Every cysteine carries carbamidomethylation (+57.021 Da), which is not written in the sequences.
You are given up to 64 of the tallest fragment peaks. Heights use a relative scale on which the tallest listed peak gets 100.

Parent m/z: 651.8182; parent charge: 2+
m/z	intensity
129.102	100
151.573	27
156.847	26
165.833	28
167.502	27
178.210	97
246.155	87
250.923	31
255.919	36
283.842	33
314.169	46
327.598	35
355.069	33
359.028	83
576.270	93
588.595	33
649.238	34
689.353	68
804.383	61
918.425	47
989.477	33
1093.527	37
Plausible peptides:
#1 LAEANDLASGDAR - 0.99
Formula: C52H87N17O22; Calculated monoisotopic mass: 1301.6212 Da; Intensity explained: 37%; Bonds covered: 6 of 12; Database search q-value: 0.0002; Protein match: NUDIX hydrolase (MSMEI_2862, I7G7W3); Position in protein: 324-336; Organism: Mycolicibacterium smegmatis; Observed mass: 1301.622 Da
Assignments: 246.155 -> y2; 314.169 -> b3; 576.270 -> y6; 689.353 -> y7; 804.383 -> y8; 918.425 -> y9

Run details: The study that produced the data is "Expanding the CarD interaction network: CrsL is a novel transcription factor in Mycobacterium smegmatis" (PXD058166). Sample organism: Mycolicibacterium smegmatis. FLAG pull-downs were used to find interaction partners of the essential transcription factor CarD and of ApeB in Mycobacterium smegmatis. Eluates from CarD-FLAG, ApeB-FLAG and untagged wild-type strains were analysed at exponential and stationary growth phase, one run each. enzyme=trypsin. Tandem mass spectra were obtained on Orbitrap Fusion Lumos by means of HCD fragmentation.